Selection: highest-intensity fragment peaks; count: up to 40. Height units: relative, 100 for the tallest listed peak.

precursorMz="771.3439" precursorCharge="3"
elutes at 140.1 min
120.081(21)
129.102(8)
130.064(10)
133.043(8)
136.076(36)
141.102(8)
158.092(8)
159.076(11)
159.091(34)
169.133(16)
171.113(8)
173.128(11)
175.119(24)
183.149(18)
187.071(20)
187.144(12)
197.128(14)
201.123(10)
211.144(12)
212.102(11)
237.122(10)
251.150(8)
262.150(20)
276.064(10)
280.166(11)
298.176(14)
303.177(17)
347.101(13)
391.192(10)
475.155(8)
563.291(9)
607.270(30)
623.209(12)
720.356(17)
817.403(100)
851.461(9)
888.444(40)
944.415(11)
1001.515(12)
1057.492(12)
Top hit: ADEC(cam)FIC(cam)DAQTLAPLSEESR
P(correct): 0.99
Alternative assignments: none in contention
Modified residues: carbamidomethylation on C4 and carbamidomethylation on C7
Monoisotopic mass: 2311.0097 Da
Precursor mass error: +0.1 ppm
Protein: Pantothenate synthetase (panC, B4EUD2)
Organism: Proteus mirabilis
Fragment matches:
120.081(21) = imm F
129.102(8) = ?
130.064(10) = ?
133.043(8) = imm C(cam)
136.076(36) = ?
141.102(8) = ?
158.092(8) = y(1)-NH3
159.076(11) = a(2)
159.091(34) = ?
169.133(16) = ?
171.113(8) = ?
173.128(11) = int(LS-CO)
175.119(24) = y(1)
183.149(18) = int(PL-CO)
187.071(20) = b(2)
187.144(12) = ?
197.128(14) = ?
201.123(10) = int(LS)
211.144(12) = int(PL)
212.102(11) = ?
237.122(10) = ?
251.150(8) = ?
262.150(20) = y(2)
276.064(10) = int(C(cam)D)
280.166(11) = int(PLS-H2O)
298.176(14) = int(PLS)
303.177(17) = ?
347.101(13) = int(C(cam)DA)
391.192(10) = y(3)
475.155(8) = ?
563.291(9) = ?
607.270(30) = y(5)
623.209(12) = b(5)
720.356(17) = y(6)
817.403(100) = y(7)
851.461(9) = ?
888.444(40) = y(8)
944.415(11) = ?
1001.515(12) = y(9)
1057.492(12) = ?

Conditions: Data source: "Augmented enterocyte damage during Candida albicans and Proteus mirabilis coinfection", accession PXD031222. The study covers Candida albicans and Proteus mirabilis HI4320. The sample: strain: HI4320; medium: KBM cell culture medium; treatment: none (unconditioned medium); time: 5 h. Proteolysis: trypsin. Spectrometer: Q Exactive HF.